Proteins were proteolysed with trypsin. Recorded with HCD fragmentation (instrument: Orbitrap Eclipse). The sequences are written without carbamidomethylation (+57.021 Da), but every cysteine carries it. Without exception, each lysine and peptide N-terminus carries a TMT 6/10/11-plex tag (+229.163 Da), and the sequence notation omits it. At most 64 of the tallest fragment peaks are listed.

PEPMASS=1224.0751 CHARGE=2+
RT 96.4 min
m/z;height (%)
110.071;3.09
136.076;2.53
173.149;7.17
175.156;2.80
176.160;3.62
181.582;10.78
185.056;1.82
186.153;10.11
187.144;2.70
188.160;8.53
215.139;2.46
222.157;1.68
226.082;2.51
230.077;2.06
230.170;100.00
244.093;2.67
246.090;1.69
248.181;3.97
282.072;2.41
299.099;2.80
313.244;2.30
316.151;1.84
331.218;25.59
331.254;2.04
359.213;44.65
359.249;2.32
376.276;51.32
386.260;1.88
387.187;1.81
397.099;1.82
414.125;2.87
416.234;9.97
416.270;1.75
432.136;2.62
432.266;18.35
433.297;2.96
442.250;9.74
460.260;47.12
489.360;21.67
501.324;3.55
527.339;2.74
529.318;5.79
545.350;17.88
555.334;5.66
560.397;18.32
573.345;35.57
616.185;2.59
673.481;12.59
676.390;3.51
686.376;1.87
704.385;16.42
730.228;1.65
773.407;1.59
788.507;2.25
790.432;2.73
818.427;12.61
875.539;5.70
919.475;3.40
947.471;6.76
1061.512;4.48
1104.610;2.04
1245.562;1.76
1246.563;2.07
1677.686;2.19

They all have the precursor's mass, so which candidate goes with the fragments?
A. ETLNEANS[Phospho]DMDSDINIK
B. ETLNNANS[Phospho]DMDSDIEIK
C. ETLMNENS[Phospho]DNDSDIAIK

C fits best. Totals of matched b and y ions: 5 for A, 5 for B and 14 for C.

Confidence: near certain
Annotated peaks: 187.144 -> int. TL-28 | 215.139 -> int. TL | 226.082 -> int. NE-18 | 230.077 -> int. DN | 230.170 -> cleaved tag | 244.093 -> int. NE | 246.090 -> int. MN | 316.151 -> int. SDI | 331.218 -> a1 | 359.213 -> b1 | 359.249 -> y1-17 | 376.276 -> y1 | 387.187 -> int. SDIA | 432.136 -> int. DNDS | 432.266 -> a2 | 442.250 -> b2-18 | 460.260 -> b2 | 489.360 -> y2 | 545.350 -> a3 | 555.334 -> b3-18 | 560.397 -> y3 | 573.345 -> b3 | 673.481 -> y4 | 676.390 -> a4 | 686.376 -> b4-18 | 704.385 -> b4 | 788.507 -> y5 | 790.432 -> a5 | 818.427 -> b5 | 875.539 -> y6 | 919.475 -> a6 | 947.471 -> b6 | 1061.512 -> b7 | 1104.610 -> y8 | 1245.562 -> b9-98 | 1246.563 -> b9-98 M+1